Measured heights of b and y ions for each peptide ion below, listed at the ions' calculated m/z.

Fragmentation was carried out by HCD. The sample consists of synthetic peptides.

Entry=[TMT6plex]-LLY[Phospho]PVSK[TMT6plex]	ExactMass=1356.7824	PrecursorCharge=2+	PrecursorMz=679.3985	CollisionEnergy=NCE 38
mass/charge, I, label
330.218, 3, y(4)++
343.254, 88, b(1)
376.276, 29, y(1)
456.338, 60, b(2)
463.308, 43, y(2)
562.376, 5, y(3)
659.429, 100, y(4)
699.368, 56, b(3)
796.421, 2, b(4)
895.489, 9, b(5)
902.459, 17, y(5)
982.521, 1, b(6)
1015.543, 20, y(6)

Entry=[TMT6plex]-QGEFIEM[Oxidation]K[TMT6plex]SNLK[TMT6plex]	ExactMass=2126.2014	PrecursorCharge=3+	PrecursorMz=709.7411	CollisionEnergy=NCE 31
mass/charge, I, label
358.229, 100, b(1)
376.276, 100, y(1)
524.350, 50, y(5)++
544.293, 100, b(3)
597.868, 50, y(6)++
690.435, 50, y(4)
691.361, 50, b(4)
804.445, 50, b(5)
885.497, 100, y(11)++
933.488, 100, b(6)

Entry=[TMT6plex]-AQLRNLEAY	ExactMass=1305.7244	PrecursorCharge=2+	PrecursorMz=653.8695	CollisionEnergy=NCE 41
mass/charge, I, label
182.081, 48, y(1)
253.118, 12, y(2)
301.207, 34, b(1)
349.729, 39, b(4)++
406.751, 22, b(5)++
429.266, 100, b(2)
463.293, 14, b(6)++
527.814, 42, b(7)++
542.350, 52, b(3)
563.333, 9, b(8)++
698.451, 8, b(4)
765.389, 11, y(6)
812.494, 6, b(5)
878.473, 14, y(7)
1006.532, 16, y(8)
1054.621, 5, b(7)